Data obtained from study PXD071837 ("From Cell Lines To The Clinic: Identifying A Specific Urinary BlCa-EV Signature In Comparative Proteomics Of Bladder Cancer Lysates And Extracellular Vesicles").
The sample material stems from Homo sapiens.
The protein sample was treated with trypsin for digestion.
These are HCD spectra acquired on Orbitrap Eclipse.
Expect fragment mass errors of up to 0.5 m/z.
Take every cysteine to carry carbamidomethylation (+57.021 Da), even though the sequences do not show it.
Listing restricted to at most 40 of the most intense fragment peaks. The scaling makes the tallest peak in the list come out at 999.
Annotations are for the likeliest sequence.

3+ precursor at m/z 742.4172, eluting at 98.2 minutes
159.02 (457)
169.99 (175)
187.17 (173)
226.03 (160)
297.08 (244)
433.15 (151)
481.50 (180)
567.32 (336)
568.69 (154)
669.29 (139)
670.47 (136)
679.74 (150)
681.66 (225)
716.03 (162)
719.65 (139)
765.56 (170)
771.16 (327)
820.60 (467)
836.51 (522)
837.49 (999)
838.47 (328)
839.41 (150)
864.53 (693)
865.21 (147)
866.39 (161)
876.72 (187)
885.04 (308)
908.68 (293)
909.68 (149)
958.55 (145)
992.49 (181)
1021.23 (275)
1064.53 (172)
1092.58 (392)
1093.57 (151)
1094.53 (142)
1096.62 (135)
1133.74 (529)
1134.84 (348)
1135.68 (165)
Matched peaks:
  433.15 b(10)++
  481.50 b(11)++
  567.32 y(12)++
  669.29 y(7)
  681.66 y(14)++
  765.56 b(9)
  837.49 y(9)
  838.47 y(9) isotope
  864.53 b(10)
  908.68 y(10)
  909.68 y(10) isotope
  1092.58 b(12)
  1093.57 b(12) isotope
  1133.74 y(12)
  1134.84 y(12) isotope
Suggested sequence: AAGR(me)GIPAGVPMPQAPAGLAGPVR
Est. probability: 35%
Lower-ranked matches: none of these, 65%
Neutral mass: 2224.230 Da